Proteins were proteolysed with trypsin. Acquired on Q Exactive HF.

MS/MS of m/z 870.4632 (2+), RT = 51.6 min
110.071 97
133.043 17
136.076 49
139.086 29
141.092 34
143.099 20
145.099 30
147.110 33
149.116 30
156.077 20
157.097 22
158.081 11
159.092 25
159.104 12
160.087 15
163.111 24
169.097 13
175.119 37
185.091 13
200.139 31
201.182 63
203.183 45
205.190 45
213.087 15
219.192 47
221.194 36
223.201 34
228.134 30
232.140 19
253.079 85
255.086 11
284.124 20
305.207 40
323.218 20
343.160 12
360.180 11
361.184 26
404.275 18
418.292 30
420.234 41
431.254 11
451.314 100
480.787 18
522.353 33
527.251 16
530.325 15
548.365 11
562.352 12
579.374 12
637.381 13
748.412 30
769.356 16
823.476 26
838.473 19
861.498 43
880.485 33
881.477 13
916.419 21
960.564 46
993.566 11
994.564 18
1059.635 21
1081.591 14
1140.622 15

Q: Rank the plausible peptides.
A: NLDTGVFLGWDAK(+304.21), 99%

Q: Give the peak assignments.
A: 159.092 [imm W]; 200.139 [a2+]; 228.134 [b2+]; 343.160 [b3+]; 451.314 [y1+]; 522.353 [y2+]; 637.381 [y3+]; 880.485 [y5+]; 993.566 [y6+]; 1140.622 [y7+]

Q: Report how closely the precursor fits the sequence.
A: A theoretical m/z of 870.4671 puts the error at -4.5 ppm.